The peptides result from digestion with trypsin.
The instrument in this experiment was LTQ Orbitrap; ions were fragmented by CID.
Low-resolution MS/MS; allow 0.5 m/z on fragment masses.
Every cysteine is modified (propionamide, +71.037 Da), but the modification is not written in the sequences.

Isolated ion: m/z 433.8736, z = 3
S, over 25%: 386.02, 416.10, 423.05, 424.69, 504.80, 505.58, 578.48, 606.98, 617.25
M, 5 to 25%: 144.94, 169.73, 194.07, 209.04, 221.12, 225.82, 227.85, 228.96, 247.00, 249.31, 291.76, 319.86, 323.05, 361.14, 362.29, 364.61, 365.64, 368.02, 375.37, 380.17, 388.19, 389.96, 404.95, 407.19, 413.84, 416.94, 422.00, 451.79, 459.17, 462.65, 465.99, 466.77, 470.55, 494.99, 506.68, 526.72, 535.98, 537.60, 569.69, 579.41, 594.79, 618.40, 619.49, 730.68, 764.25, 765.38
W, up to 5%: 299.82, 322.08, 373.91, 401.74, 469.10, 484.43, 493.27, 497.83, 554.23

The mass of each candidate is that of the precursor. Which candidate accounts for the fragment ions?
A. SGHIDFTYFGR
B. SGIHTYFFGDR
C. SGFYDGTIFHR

Option C: SGFYDGTIFHR. Matched b and y ion counts: 5 for A, 4 for B and 9 for C.

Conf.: high, 99%
Peak assignments: 578.48 y9²⁺ | 504.80 y8²⁺ | 386.02 y9³⁺ | 606.98 y10²⁺ | 423.05 y7²⁺ | 365.64 y6²⁺ | 144.94 b2 | 364.61 b7²⁺ | 494.99 b9²⁺ | 404.95 y10³⁺ | 459.17 y3